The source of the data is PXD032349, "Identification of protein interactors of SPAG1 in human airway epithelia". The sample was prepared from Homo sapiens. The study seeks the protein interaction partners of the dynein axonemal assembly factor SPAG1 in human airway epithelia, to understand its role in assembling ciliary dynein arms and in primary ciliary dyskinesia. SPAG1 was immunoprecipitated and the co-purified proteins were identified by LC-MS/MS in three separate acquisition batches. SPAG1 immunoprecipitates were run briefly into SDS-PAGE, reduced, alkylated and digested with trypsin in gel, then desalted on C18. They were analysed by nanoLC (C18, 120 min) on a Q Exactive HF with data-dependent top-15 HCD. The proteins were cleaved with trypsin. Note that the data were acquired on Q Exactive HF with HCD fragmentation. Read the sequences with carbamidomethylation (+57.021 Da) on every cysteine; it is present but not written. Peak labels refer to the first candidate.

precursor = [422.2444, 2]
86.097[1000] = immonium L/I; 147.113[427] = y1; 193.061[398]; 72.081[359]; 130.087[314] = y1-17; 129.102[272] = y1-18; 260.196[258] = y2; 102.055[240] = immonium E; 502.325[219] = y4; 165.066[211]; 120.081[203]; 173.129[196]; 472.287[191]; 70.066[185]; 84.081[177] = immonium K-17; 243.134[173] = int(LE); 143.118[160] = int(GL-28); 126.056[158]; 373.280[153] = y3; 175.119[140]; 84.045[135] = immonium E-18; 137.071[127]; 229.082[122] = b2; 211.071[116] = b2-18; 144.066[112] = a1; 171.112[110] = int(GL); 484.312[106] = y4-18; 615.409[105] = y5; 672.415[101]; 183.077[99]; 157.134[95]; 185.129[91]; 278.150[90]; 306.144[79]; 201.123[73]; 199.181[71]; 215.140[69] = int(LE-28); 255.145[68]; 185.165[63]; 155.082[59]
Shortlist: {"(+42.01)-EGLELLK": "80%", "(+42.01)-EGIEILK": "5%"}
These differ only by I and L, which have the same mass.